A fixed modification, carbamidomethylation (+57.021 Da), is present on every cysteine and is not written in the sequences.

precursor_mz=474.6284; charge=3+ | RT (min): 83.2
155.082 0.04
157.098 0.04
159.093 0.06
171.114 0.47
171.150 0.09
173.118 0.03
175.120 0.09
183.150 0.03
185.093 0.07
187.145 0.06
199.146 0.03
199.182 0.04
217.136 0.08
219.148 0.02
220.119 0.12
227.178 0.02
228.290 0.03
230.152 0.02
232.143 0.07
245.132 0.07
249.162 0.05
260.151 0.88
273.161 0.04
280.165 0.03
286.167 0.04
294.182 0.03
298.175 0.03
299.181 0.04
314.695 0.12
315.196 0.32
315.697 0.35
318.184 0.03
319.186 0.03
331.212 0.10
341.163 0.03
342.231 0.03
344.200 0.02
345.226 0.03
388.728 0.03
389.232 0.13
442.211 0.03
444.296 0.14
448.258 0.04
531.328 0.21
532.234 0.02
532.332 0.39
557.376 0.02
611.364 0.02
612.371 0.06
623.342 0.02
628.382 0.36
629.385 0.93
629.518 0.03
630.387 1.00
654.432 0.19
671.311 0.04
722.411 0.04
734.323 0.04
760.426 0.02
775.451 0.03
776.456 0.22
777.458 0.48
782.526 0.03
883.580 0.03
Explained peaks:
* 654.43 = y6
* 444.30 = y4
* 175.12 = y1
* 171.15 = a2
* 232.14 = y2
* 159.09 = W immonium
* 612.37 = y11++
* 883.58 = y8
* 782.53 = y7
* 173.12 = y3++
* 345.23 = y3
* 199.15 = b2
* 557.38 = y5
Leading candidate: VVPGWTKPIVIGR
Assignment confidence: strong, 90%
Share of listed intensity explained: 11%
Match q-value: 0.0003
Protein: Isocitrate dehydrogenase [NADP] (100101164, Q1HQ47)
Measured neutral mass: 1420.863 Da
Residues whose order the peaks leave open: P3-W5

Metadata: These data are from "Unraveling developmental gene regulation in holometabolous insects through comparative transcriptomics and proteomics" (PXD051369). In terms of species, the sample is from Bombyx mori. Experimental condition: material: whole animal; time: egg, freshly laid (white); stage: egg. Digestion enzyme: trypsin. Acquisition: HCD on Orbitrap Exploris 480.